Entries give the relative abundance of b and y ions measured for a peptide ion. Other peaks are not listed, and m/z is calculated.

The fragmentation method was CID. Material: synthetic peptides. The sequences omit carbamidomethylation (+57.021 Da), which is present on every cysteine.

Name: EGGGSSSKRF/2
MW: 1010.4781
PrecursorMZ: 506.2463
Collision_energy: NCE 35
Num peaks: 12
322.187 12 y(2)
356.193 6 y(6)^2+
384.704 6 y(7)^2+
413.214 31 y(8)^2+
423.707 81 b(9)^2+
441.725 100 y(9)^2+
450.282 12 y(3)
475.178 9 b(6)
537.314 19 y(4)
624.346 28 y(5)
711.378 6 y(6)
825.421 6 y(8)

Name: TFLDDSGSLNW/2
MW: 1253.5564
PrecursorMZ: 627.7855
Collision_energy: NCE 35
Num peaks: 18
205.097 53 y(1)
249.123 18 b(2)
319.140 32 y(2)
362.207 15 b(3)
432.224 21 y(3)
477.234 26 b(4)
519.256 18 y(4)
576.278 32 y(5)
592.261 47 b(5)
663.310 35 y(6)
679.293 12 b(6)
736.315 15 b(7)
778.337 18 y(7)
823.347 26 b(8)
893.364 12 y(8)
936.431 41 b(9)
1006.448 12 y(9)
1050.474 100 b(10)

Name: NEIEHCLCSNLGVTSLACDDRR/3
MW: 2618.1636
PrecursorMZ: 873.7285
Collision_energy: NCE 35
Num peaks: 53
312.143 3 b(5)^2+
331.220 11 y(2)
357.177 9 b(3)
396.674 1 y(6)^2+
446.247 4 y(3)
448.700 3 b(7)^2+
453.217 4 y(7)^2+
486.219 5 b(4)
496.733 4 y(8)^2+
528.716 3 b(8)^2+
547.256 9 y(9)^2+
561.274 5 y(4)
572.232 3 b(9)^2+
596.791 6 y(10)^2+
623.278 13 b(5)
625.301 8 y(11)^2+
629.253 4 b(10)^2+
681.843 11 y(12)^2+
685.795 10 b(11)^2+
714.306 6 b(12)^2+
721.305 9 y(5)
738.865 9 y(13)^2+
763.840 9 b(13)^2+
782.381 18 y(14)^2+
783.309 18 b(6)
814.364 9 b(14)^2+
857.880 19 b(15)^2+
862.396 52 y(15)^2+
896.393 8 b(7)
905.426 4 y(7)
914.422 4 b(16)^2+
918.938 57 y(16)^2+
949.940 4 b(17)^2+
992.458 3 y(8)
998.953 100 y(17)^2+
1029.956 5 b(18)^2+
1056.424 6 b(8)
1067.483 92 y(18)^2+
1087.469 8 b(19)^2+
1093.505 1 y(9)
1132.004 61 y(19)^2+
1143.456 4 b(9)
1144.983 5 b(20)^2+
1188.546 20 y(20)^2+
1192.574 3 y(10)
1223.033 4 b(21)^2+
1249.595 3 y(11)
1253.068 1 y(21)^2+
1257.499 4 b(10)
1362.679 5 y(12)
1370.583 5 b(11)
1427.604 4 b(12)
1526.673 4 b(13)

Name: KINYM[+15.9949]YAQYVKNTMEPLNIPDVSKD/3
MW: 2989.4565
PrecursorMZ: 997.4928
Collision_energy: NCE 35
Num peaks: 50
330.664 1 y(6)^2+
349.172 7 y(3)
356.229 3 b(3)
448.240 12 y(4)
514.747 1 b(8)^2+
519.293 2 b(4)
549.295 4 y(10)^2+
563.267 3 y(5)
596.279 4 b(9)^2+
613.817 2 y(11)^2+
645.813 5 b(10)^2+
660.320 85 y(6)
666.328 4 b(5)
709.860 4 b(11)^2+
766.882 9 b(12)^2+
773.404 15 y(7)
786.882 4 y(14)^2+
817.406 10 b(13)^2+
829.391 7 b(6)
850.930 28 y(15)^2+
882.926 14 b(14)^2+
887.447 13 y(8)
900.428 13 b(7)
947.447 61 b(15)^2+
981.996 9 y(17)^2+
1000.531 1 y(9)
1028.487 18 b(8)
1046.025 4 y(18)^2+
1052.516 15 b(17)^2+
1081.544 7 y(19)^2+
1097.584 94 y(10)
1109.537 22 b(18)^2+
1163.075 4 y(20)^2+
1166.079 100 b(19)^2+
1191.550 17 b(9)
1214.606 3 b(20)^2+
1226.626 33 y(11)
1272.119 25 b(21)^2+
1290.619 46 b(10)
1318.125 7 y(22)^2+
1321.653 25 b(22)^2+
1357.667 17 y(12)
1365.169 14 b(23)^2+
1375.146 22 y(23)^2+
1418.714 6 b(11)
1431.688 18 y(24)^2+
1458.714 12 y(13)
1572.757 15 y(14)
1700.852 3 y(15)
1893.887 2 b(15)

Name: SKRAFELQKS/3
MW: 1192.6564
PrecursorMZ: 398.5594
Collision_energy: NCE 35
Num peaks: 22
216.134 5 b(2)
222.140 9 b(4)^2+
234.145 14 y(2)
238.147 9 y(4)^2+
295.674 32 b(5)^2+
302.669 9 y(5)^2+
360.195 41 b(6)^2+
362.203 23 y(3)
372.235 27 b(3)
376.203 23 y(6)^2+
416.737 64 b(7)^2+
443.272 14 b(4)
475.287 36 y(4)
480.767 100 b(8)^2+
489.772 55 y(8)^2+
544.814 91 b(9)^2+
553.819 45 y(9)^2+
590.341 14 b(5)
604.330 18 y(5)
719.383 18 b(6)
832.468 9 b(7)
960.526 18 b(8)

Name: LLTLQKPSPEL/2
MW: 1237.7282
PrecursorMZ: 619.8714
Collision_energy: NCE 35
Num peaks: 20
227.175 25 b(2)
328.223 22 b(3)
358.197 25 y(3)
397.760 3 b(7)^2+
399.721 12 y(7)^2+
441.307 16 b(4)
445.229 3 y(4)
456.263 6 y(8)^2+
506.787 72 y(9)^2+
542.282 47 y(5)
554.324 100 b(10)^2+
563.329 44 y(10)^2+
569.366 41 b(5)
670.377 56 y(6)
697.461 19 b(6)
798.436 56 y(7)
881.545 34 b(8)
911.520 28 y(8)
1012.567 75 y(9)
1107.641 6 b(10)

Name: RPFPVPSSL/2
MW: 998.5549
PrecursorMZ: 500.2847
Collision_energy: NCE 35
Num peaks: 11
219.134 7 y(2)
254.161 17 b(2)
347.705 3 b(6)^2+
401.230 6 b(3)
403.219 76 y(4)
434.737 10 b(8)^2+
597.351 100 b(5)
599.340 5 y(6)
746.408 15 y(7)
781.436 11 b(7)
868.468 9 b(8)

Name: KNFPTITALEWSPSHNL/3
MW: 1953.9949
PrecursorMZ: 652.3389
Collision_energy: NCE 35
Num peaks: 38
243.145 2 b(2)
246.145 3 y(2)
284.148 4 y(5)^2+
327.664 3 y(6)^2+
383.204 7 y(3)
390.214 6 b(3)
401.727 2 b(7)^2+
420.704 10 y(7)^2+
437.245 7 b(8)^2+
470.236 7 y(4)
485.225 8 y(8)^2+
487.266 3 b(4)
493.787 21 b(9)^2+
541.767 7 y(9)^2+
558.308 37 b(10)^2+
567.289 92 y(5)
577.285 28 y(10)^2+
588.314 4 b(5)
627.809 7 y(11)^2+
684.351 1 y(12)^2+
694.864 100 b(12)^2+
701.398 7 b(6)
734.875 2 y(13)^2+
743.390 3 b(13)^2+
783.402 3 y(14)^2+
786.906 2 b(14)^2+
802.446 4 b(7)
840.400 46 y(7)
855.436 17 b(15)^2+
856.936 8 y(15)^2+
873.483 12 b(8)
912.457 52 b(16)^2+
913.957 44 y(16)^2+
969.442 13 y(8)
986.567 7 b(9)
1082.526 2 y(9)
1115.609 13 b(10)
1388.721 2 b(12)

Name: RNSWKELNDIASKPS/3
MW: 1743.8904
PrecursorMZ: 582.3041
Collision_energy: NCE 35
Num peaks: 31
203.103 20 y(2)
271.151 2 b(2)
331.198 3 y(3)
358.183 3 b(3)
401.204 9 b(6)^2+
418.230 4 y(4)
457.746 13 b(7)^2+
472.756 5 y(9)^2+
489.267 18 y(5)
514.767 6 b(8)^2+
537.277 2 y(10)^2+
544.263 17 b(4)
572.281 16 b(9)^2+
602.351 11 y(6)
628.823 8 b(10)^2+
664.341 5 b(11)^2+
672.358 12 b(5)
694.364 4 y(12)^2+
707.857 7 b(12)^2+
717.378 8 y(7)
771.905 100 b(13)^2+
801.400 8 b(6)
820.431 2 b(14)^2+
831.421 8 y(8)
914.484 3 b(7)
944.505 5 y(9)
1028.527 2 b(8)
1073.547 1 y(10)
1143.554 3 b(9)
1256.638 3 b(10)
1327.675 2 b(11)

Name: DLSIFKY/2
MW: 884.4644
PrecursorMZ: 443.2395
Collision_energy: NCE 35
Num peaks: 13
182.081 27 y(1)
229.118 37 b(2)
310.176 5 y(2)
316.150 13 b(3)
329.184 3 y(5)^2+
352.703 5 b(6)^2+
385.726 2 y(6)^2+
429.234 15 b(4)
457.245 34 y(3)
570.329 20 y(4)
576.303 13 b(5)
657.361 100 y(5)
704.398 36 b(6)

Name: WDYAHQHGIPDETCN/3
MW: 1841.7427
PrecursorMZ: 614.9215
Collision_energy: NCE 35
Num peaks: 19
293.091 8 y(2)
302.114 1 b(2)
394.139 3 y(3)
469.699 2 b(7)^2+
498.210 3 b(8)^2+
523.182 6 y(4)
554.752 24 b(9)^2+
585.746 2 y(10)^2+
603.278 16 b(10)^2+
660.791 4 b(11)^2+
725.313 36 b(12)^2+
735.261 10 y(6)
771.326 5 y(13)^2+
775.837 70 b(13)^2+
801.331 3 b(6)
828.839 1 y(14)^2+
848.345 12 y(7)
855.852 100 b(14)^2+
1108.496 4 b(9)

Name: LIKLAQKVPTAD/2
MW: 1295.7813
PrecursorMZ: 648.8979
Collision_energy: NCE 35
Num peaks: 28
227.175 3 b(2)
306.130 2 y(3)
315.676 3 y(6)^2+
334.229 1 b(6)^2+
355.270 6 b(3)
379.706 12 y(7)^2+
398.276 3 b(7)^2+
403.182 58 y(4)
415.224 2 y(8)^2+
447.810 3 b(8)^2+
468.354 24 b(4)
471.766 3 y(9)^2+
496.337 4 b(9)^2+
502.251 15 y(5)
535.814 73 y(10)^2+
539.392 15 b(5)
546.861 21 b(10)^2+
582.379 100 b(11)^2+
592.356 11 y(11)^2+
630.346 48 y(6)
667.450 10 b(6)
758.404 12 y(7)
795.545 12 b(7)
829.441 36 y(8)
894.614 85 b(8)
942.525 30 y(9)
1070.620 8 y(10)
1092.714 2 b(10)

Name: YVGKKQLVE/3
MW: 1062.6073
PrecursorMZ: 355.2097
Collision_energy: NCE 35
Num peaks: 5
148.060 7 y(1)
263.139 14 b(2)
401.245 100 y(7)^2+
450.779 31 y(8)^2+
458.784 8 b(8)^2+